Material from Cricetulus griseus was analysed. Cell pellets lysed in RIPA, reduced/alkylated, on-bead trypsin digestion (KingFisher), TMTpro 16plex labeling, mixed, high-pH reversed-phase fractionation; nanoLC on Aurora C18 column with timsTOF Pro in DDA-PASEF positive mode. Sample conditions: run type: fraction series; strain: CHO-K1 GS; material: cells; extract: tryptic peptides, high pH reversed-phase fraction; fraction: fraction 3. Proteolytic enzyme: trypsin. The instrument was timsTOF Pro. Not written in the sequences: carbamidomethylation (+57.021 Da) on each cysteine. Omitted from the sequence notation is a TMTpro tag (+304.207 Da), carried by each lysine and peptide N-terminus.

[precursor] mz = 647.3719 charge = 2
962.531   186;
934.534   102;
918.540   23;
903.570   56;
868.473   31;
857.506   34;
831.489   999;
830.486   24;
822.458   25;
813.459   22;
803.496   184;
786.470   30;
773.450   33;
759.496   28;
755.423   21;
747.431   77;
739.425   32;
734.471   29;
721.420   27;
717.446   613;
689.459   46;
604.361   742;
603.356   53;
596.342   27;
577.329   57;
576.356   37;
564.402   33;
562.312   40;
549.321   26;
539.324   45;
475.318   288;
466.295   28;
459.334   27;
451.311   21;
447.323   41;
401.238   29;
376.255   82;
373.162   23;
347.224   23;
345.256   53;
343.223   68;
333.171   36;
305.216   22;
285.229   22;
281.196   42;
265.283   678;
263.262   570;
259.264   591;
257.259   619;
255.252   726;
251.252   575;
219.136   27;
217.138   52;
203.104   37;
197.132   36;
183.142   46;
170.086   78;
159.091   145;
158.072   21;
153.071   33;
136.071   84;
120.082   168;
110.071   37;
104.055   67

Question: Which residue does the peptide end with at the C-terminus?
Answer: That is leucine or isoleucine (L/I).

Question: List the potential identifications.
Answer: AVELNMISL
Conf.: 0.98

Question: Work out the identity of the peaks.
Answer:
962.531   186 b6;
934.534   102 a6;
918.540   23 none;
903.570   56 none;
868.473   31 none;
857.506   34 none;
831.489   999 b5;
830.486   24 none;
822.458   25 none;
813.459   22 none;
803.496   184 a5;
786.470   30 none;
773.450   33 none;
759.496   28 none;
755.423   21 none;
747.431   77 none;
739.425   32 none;
734.471   29 none;
721.420   27 none;
717.446   613 b4;
689.459   46 none;
604.361   742 b3;
603.356   53 none;
596.342   27 none;
577.329   57 none;
576.356   37 none;
564.402   33 none;
562.312   40 none;
549.321   26 none;
539.324   45 none;
475.318   288 b2;
466.295   28 none;
459.334   27 none;
451.311   21 none;
447.323   41 a2;
401.238   29 none;
376.255   82 b1;
373.162   23 none;
347.224   23 none;
345.256   53 none;
343.223   68 none;
333.171   36 none;
305.216   22 whole tag;
285.229   22 none;
281.196   42 none;
265.283   678 none;
263.262   570 none;
259.264   591 none;
257.259   619 none;
255.252   726 none;
251.252   575 none;
219.136   27 y2;
217.138   52 none;
203.104   37 none;
197.132   36 none;
183.142   46 none;
170.086   78 none;
159.091   145 none;
158.072   21 none;
153.071   33 none;
136.071   84 none;
120.082   168 none;
110.071   37 none;
104.055   67 Imm-M

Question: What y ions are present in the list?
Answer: y2.